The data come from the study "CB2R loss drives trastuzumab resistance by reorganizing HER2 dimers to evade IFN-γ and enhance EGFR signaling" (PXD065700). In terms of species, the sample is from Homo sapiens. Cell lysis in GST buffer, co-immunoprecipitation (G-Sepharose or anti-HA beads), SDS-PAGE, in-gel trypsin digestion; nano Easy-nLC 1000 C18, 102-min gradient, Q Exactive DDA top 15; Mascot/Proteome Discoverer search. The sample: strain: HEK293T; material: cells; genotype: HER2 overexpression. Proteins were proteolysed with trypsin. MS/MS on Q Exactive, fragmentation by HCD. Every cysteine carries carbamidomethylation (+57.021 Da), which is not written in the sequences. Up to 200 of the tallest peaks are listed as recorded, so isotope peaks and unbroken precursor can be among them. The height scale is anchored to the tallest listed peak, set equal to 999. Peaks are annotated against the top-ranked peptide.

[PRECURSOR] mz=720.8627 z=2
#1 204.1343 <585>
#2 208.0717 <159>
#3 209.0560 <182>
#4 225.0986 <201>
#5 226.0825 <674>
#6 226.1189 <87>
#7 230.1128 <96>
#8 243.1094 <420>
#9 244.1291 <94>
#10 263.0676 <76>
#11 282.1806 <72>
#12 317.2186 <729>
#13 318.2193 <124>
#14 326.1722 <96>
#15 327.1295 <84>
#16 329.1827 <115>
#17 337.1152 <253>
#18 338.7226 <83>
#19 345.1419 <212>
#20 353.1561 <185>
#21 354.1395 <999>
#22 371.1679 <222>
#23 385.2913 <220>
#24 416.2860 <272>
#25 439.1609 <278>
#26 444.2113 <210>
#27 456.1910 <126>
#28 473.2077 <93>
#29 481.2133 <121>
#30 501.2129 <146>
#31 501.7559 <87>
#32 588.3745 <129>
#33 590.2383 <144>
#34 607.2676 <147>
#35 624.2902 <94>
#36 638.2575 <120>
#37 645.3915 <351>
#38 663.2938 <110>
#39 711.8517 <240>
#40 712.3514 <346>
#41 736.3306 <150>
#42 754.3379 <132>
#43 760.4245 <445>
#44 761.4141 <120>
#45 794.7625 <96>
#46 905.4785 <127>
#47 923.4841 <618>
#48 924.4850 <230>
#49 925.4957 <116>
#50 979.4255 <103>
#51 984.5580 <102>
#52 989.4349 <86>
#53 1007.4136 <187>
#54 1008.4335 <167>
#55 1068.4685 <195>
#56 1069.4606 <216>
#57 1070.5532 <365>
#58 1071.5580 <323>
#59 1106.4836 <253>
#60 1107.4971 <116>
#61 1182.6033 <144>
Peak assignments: none
Leading candidate: no peptide assigned